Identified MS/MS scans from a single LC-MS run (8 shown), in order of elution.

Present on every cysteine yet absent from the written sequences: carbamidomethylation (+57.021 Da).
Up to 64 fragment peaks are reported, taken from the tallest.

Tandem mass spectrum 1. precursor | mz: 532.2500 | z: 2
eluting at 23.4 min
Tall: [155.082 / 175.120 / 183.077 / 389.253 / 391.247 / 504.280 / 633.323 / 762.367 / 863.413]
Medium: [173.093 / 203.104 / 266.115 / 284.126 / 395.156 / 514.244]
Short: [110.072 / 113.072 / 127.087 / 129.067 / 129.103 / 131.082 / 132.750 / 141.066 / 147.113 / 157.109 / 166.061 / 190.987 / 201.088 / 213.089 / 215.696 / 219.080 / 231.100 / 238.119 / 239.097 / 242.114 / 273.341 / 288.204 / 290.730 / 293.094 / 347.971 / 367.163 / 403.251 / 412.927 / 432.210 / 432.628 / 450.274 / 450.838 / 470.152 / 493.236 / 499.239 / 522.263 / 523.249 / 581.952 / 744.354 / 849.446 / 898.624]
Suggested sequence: [+42.0106]-SATEEDTIR (confident, 99%)
Mods: acetylation on the N-terminus
Error: +2.4 ppm
Organism: Homo sapiens
What each peak is:
* 633.323 = y(5)
* 863.413 = y(7)
* 762.367 = y(6)
* 183.077 = b(2)-H2O
* 504.280 = y(4)
* 389.253 = y(3)
* 175.120 = y(1)
* 284.126 = b(3)-H2O
* 203.104 = int(TE-CO)
* 173.093 = a(2)
* 744.354 = y(6)-H2O
* 231.100 = int(TE)
* 523.249 = parent-H2O²⁺
* 201.088 = b(2)
* 288.204 = y(2)
* 432.210 = y(7)²⁺
* 157.109 = y(1)-H2O
* 213.089 = int(TE-H2O)

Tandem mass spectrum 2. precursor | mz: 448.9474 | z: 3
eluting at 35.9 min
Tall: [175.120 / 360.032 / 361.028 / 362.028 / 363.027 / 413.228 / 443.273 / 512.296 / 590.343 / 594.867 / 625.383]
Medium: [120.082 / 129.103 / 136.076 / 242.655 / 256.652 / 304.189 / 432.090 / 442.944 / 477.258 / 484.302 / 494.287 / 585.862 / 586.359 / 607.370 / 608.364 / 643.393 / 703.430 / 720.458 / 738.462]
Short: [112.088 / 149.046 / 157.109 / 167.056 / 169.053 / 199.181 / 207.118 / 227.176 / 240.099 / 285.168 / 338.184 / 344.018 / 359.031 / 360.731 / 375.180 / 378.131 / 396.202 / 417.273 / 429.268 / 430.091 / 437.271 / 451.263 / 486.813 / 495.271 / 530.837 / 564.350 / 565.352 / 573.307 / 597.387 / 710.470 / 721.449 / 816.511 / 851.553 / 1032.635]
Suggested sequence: RQQVLLLYRR (confident, 99%)
Mods: none
Error: +4.0 ppm
Organism: Homo sapiens
What each peak is:
* 443.273 = parent-NH3³⁺
* 175.120 = y(1)
* 512.296 = b(4)
* 594.867 = y(9)²⁺
* 413.228 = b(3)
* 625.383 = b(5)
* 590.343 = y(4)-NH3
* 586.359 = y(9)-NH3²⁺
* 703.430 = y(5)-NH3
* 738.462 = b(6)
* 477.258 = y(3)-NH3
* 607.370 = y(4)
* 585.862 = b(9)²⁺
* 304.189 = y(4)²⁺
* 484.302 = a(4)
* 494.287 = y(3)
* 256.652 = b(4)²⁺
* 720.458 = y(5)
* 136.076 = imm. Y
* 442.944 = parent-H2O³⁺
* 112.088 = imm. R-NH3
* 157.109 = y(1)-H2O
* 530.837 = y(8)²⁺
* 495.271 = b(4)-NH3
* 285.168 = b(2)
* 207.118 = b(3)²⁺
* 597.387 = a(5)
* 816.511 = y(6)-NH3
* 360.731 = y(5)²⁺
* 710.470 = a(6)
* 396.202 = b(3)-NH3
* 417.273 = y(6)²⁺
* 227.176 = int(LL)
* 851.553 = b(7)
* 199.181 = int(LL-CO)

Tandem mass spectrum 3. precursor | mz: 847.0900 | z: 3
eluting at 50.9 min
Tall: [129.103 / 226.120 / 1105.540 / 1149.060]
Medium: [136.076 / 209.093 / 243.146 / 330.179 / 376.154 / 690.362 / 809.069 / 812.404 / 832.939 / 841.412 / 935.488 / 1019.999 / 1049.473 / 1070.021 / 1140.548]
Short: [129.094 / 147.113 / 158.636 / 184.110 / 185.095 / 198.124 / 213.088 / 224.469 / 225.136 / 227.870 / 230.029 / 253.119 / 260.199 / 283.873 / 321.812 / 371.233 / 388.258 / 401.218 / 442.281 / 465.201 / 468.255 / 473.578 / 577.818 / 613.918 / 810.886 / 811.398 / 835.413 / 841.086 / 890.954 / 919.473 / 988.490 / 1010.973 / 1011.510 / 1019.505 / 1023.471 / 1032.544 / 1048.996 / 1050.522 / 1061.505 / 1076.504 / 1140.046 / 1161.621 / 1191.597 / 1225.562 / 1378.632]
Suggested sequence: NKSATEEDTIRMMITQGNMQLK (confident, 99%)
Mods: none
Error: +9.5 ppm
Organism: Homo sapiens
What each peak is:
* 1149.060 = y(20)²⁺
* 129.103 = y(1)-H2O
* 1105.540 = y(19)²⁺
* 226.120 = b(2)-NH3
* 841.412 = parent-NH3³⁺
* 1070.021 = y(18)²⁺
* 243.146 = b(2)
* 832.939 = y(14)²⁺
* 1019.999 = y(17)²⁺ 13C
* 1140.548 = y(20)-NH3²⁺
* 809.069 = y(21)³⁺
* 690.362 = y(6)
* 330.179 = b(3)
* 841.086 = parent-H2O³⁺
* 1061.505 = y(18)-NH3²⁺
* 1076.504 = b(19)²⁺
* 919.473 = y(8)
* 1019.505 = y(17)²⁺
* 260.199 = y(2)
* 810.886 = b(14)²⁺
* 147.113 = y(1)
* 1140.046 = y(20)-H2O²⁺
* 401.218 = b(4)
* 225.136 = b(2)-H2O
* 1032.544 = y(9)
* 1010.973 = b(18)²⁺
* 371.233 = y(3)-NH3
* 388.258 = y(3)

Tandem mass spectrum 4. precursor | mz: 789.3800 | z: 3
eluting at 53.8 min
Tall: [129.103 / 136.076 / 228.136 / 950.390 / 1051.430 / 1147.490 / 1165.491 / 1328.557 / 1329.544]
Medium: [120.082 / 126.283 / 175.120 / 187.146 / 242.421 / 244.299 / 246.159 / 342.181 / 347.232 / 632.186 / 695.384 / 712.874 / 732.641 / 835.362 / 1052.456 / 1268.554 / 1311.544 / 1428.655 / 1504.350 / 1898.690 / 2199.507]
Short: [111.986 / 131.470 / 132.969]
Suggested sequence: LNNVTGIVQVYNTDTDEWER (probable, 90%)
Mods: none
Error: -0.2 ppm
Organism: Homo sapiens
What each peak is:
* 228.136 = b(2)
* 136.076 = imm. Y
* 1165.491 = y(9)
* 1328.557 = y(10)
* 1051.430 = y(8)
* 950.390 = y(7)
* 1147.490 = y(9)-H2O
* 835.362 = y(6)
* 1311.544 = y(10)-NH3
* 175.120 = y(1)
* 342.181 = b(3)
* 695.384 = b(7)-NH3

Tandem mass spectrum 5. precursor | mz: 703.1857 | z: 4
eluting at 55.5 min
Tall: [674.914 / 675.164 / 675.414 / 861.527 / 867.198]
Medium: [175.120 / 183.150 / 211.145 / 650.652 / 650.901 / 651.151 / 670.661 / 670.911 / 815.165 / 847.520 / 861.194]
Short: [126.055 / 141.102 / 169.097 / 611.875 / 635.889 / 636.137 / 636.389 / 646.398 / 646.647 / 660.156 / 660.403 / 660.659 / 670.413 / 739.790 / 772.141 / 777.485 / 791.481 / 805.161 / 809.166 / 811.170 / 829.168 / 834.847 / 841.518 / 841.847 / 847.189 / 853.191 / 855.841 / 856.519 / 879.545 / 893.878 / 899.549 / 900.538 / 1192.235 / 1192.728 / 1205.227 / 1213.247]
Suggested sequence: LPPATLTLKQFVRRQQVLLLYRR (probable, 90%)
Mods: none
Error: +6.1 ppm
Organism: Homo sapiens
What each peak is:
* 867.198 = y(21)³⁺
* 675.164 = y(22)⁴⁺ 13C
* 675.414 = y(22)⁴⁺ 13C2
* 674.914 = y(22)⁴⁺
* 650.901 = y(21)⁴⁺ 13C
* 183.150 = a(2)
* 175.120 = y(1)
* 651.151 = y(21)⁴⁺ 13C2
* 211.145 = b(2)
* 650.652 = y(21)⁴⁺
* 834.847 = y(20)³⁺
* 811.170 = y(19)³⁺
* 899.549 = y(22)³⁺
* 646.398 = b(12)-H2O²⁺
* 777.485 = y(18)³⁺
* 739.790 = y(17)³⁺

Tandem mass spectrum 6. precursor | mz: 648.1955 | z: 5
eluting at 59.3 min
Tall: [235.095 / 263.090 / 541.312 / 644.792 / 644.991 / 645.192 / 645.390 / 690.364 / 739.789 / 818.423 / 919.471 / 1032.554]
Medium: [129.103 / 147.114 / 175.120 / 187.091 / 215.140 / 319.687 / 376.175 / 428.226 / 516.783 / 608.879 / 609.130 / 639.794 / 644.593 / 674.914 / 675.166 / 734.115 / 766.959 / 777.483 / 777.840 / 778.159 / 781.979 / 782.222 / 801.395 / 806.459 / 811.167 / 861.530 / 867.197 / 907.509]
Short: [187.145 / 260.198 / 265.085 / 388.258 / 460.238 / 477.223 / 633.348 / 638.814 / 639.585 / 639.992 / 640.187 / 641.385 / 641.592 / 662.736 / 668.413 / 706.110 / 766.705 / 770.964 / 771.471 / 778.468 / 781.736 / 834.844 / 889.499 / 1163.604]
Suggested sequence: [+42.0106]-AASRLPPATLTLKQFVRRQQVLLLYRR (probable, 90%)
Mods: acetylation on the N-terminus
Error: +8.2 ppm
Organism: Homo sapiens
What each peak is:
* 644.991 = parent-NH3⁵⁺ 13C
* 644.792 = parent-NH3⁵⁺
* 645.192 = parent-NH3⁵⁺ 13C2
* 541.312 = b(5)
* 739.789 = y(17)³⁺
* 645.390 = parent-NH3⁵⁺ 13C3
* 777.483 = y(18)³⁺
* 428.226 = b(4)
* 867.197 = y(21)³⁺
* 644.593 = parent-H2O⁵⁺
* 175.120 = y(1)
* 806.459 = b(8)
* 811.167 = y(19)³⁺
* 319.687 = b(6)²⁺
* 907.509 = b(9)
* 834.844 = y(20)³⁺
* 706.110 = y(16)³⁺
* 889.499 = b(9)-H2O
* 668.413 = y(15)³⁺
Looks chimeric with: MMITQGNMQLK/2 at m/z 647.82, with y(1) 147.114, y(2) 260.198, b(2) 263.090, b(3) 376.175, y(3) 388.258, b(4) 477.223, y(6) 690.364, y(7) 818.423, y(8) 919.471, y(9) 1032.554, y(10) 1163.604

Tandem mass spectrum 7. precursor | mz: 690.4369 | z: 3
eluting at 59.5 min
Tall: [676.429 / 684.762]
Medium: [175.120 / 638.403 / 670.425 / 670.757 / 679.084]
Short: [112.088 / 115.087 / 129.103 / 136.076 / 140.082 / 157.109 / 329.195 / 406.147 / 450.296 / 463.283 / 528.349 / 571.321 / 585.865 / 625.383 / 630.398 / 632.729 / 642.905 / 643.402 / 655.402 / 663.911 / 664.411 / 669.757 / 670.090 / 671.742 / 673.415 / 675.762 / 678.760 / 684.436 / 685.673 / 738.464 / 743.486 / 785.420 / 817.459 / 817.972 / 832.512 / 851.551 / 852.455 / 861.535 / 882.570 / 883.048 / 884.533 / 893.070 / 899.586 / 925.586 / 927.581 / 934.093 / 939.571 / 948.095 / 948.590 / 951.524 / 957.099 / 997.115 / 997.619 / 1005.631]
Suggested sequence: RQQVLLLYRRILQTIR (confident, 99%)
Mods: none
Error: +6.9 ppm
Organism: Homo sapiens
What each peak is:
* 684.762 = parent-NH3³⁺
* 638.403 = y(15)³⁺
* 175.120 = y(1)
* 684.436 = parent-H2O³⁺
* 957.099 = y(15)²⁺
* 948.590 = y(15)-NH3²⁺
* 157.109 = y(1)-H2O
* 948.095 = b(15)²⁺
* 585.865 = b(9)²⁺
* 743.486 = y(6)
* 450.296 = y(7)²⁺
* 136.076 = imm. Y
* 899.586 = y(7)
* 939.571 = b(15)-NH3²⁺
* 630.398 = y(5)
* 738.464 = b(6)
* 528.349 = y(8)²⁺
* 883.048 = b(14)-NH3²⁺
* 625.383 = b(5)
* 832.512 = b(13)-NH3²⁺
* 663.911 = b(10)²⁺
* 655.402 = b(10)-NH3²⁺
* 893.070 = y(14)²⁺
* 851.551 = b(7)
* 112.088 = imm. R-NH3

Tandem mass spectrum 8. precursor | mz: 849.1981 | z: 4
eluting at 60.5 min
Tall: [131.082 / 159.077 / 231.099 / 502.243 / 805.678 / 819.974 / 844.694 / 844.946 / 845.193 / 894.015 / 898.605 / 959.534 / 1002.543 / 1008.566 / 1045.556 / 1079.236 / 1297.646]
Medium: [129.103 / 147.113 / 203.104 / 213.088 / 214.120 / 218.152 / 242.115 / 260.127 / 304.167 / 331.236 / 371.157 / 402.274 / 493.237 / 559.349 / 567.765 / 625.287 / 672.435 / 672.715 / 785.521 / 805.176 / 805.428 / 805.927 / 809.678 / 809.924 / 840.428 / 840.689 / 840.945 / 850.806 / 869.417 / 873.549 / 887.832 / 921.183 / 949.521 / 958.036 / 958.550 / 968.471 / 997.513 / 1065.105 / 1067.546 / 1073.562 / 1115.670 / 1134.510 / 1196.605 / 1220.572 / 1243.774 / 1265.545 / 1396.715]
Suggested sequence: SATEEDTIRMMITQGNMQLKELEKTLALAK (confident, 99%)
Mods: none
Error: +8.2 ppm
Organism: Homo sapiens
What each peak is:
* 131.082 = a(2)
* 1002.543 = y(26)³⁺
* 1079.236 = y(28)³⁺
* 1008.566 = y(18)²⁺
* 159.077 = b(2)
* 845.193 = parent-NH3⁴⁺ 13C
* 1045.556 = y(27)³⁺
* 894.015 = y(16)²⁺
* 959.534 = y(25)³⁺
* 844.946 = parent-NH3⁴⁺
* 231.099 = int(TE)
* 502.243 = b(9)²⁺
* 844.694 = parent-H2O⁴⁺
* 260.127 = b(3)
* 1065.105 = y(19)²⁺
* 958.036 = y(17)²⁺
* 129.103 = y(1)-H2O
* 203.104 = int(TE-CO)
* 921.183 = y(24)³⁺
* 1115.670 = y(10)
* 809.678 = y(28)⁴⁺
* 242.115 = b(3)-H2O
* 218.152 = y(2)
* 371.157 = b(4)-H2O
* 809.924 = y(28)⁴⁺ 13C
* 213.088 = int(TE-H2O)
* 147.113 = y(1)
* 1265.545 = b(11)
* 949.521 = y(17)-NH3²⁺
* 672.715 = y(18)³⁺
* 1134.510 = b(10)
* 331.236 = y(3)
* 567.765 = b(10)²⁺
* 1243.774 = y(11)
* 402.274 = y(4)
* 873.549 = y(8)
* 493.237 = b(9)-H2O²⁺

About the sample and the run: Source organism: Homo sapiens. Protein cleavage by trypsin. Ion dissociation was performed by HCD.